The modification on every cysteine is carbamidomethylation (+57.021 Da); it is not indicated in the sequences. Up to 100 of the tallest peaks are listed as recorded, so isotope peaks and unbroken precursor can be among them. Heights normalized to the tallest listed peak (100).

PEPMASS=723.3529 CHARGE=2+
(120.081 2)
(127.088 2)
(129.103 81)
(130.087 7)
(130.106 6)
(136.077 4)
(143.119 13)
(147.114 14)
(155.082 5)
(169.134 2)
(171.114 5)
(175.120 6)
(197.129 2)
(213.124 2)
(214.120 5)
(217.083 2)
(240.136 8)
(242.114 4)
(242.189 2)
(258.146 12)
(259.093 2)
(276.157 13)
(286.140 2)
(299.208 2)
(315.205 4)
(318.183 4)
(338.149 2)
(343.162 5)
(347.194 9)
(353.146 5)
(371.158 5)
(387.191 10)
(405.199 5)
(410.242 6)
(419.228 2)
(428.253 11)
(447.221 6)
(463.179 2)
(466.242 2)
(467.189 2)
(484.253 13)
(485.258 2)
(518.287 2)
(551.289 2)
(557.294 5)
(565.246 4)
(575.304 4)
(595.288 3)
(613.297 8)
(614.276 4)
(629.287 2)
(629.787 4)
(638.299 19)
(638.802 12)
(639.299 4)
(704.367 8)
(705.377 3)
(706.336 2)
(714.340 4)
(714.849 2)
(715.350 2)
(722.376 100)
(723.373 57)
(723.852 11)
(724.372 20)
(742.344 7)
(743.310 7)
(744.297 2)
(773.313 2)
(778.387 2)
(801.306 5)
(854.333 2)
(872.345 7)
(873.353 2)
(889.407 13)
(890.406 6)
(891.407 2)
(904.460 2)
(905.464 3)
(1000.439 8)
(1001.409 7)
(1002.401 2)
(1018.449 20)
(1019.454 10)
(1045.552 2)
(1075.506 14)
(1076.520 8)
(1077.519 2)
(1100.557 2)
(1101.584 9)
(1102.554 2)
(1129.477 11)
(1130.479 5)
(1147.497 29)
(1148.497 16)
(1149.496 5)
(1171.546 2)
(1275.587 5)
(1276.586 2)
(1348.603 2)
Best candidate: GLKEEFEEHAEK
Confidence: almost certain
Formula: C63H96N16O23
Precursor error: +5.4 ppm
Explained intensity: 54%
Cleavages seen: 10 of 11
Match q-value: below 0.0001
From protein: Acyl-CoA-binding domain-containing protein 6 (ACBP6, P57752)
Protein positions: 2-13
Protein's organism: Arabidopsis thaliana
Observed mass: 1444.691 Da
Order not fixed by the main ion series: G1-L2
Fragment annotation:
mz,ion
147.114,y1
276.157,y2
347.194,y3
484.253,y4
613.297,y5
742.344,y6
889.407,y7
1018.449,y8
1147.497,y9
1275.587,y10
638.299,y10(2+)
171.114,b2
299.208,b3
428.253,b4
557.294,b5
704.367,b6
129.103,y1-H2O
130.087,y1-NH3
258.146,y2-H2O
466.242,y4-H2O
595.288,y5-H2O
1000.439,y8-H2O
1001.409,y8-NH3
1129.477,y9-H2O
565.246,y9-H2O(2+)
629.287,y10-H2O(2+)
629.787,y10-NH3(2+)
410.242,b4-H2O
143.119,a2
714.340,precursor-H2O(2+)
242.189,internal LK
259.093,internal EE
338.149,internal EHA
387.191,internal KEE
467.189,internal EEHA
120.081,Imm-F
130.106,y1-H2O 13C
485.258,y4 13C
638.802,y10(2+) 13C
639.299,y10(2+) 13C2
890.406,y7 13C
891.407,y7 13C2
1019.454,y8 13C
1130.479,y9-H2O 13C
1148.497,y9 13C
1149.496,y9 13C2
1276.586,y10 13C

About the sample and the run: The sample comes from Arabidopsis thaliana. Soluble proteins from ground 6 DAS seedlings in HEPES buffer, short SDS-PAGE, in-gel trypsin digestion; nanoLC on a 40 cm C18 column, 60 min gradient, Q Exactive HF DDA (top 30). Sample details: strain: Col-0; genotype: wild type; material: seedlings (cotyledons); treatment: lincomycin; time: 6 days after sowing; extract: soluble protein fraction. The proteins had been digested by trypsin.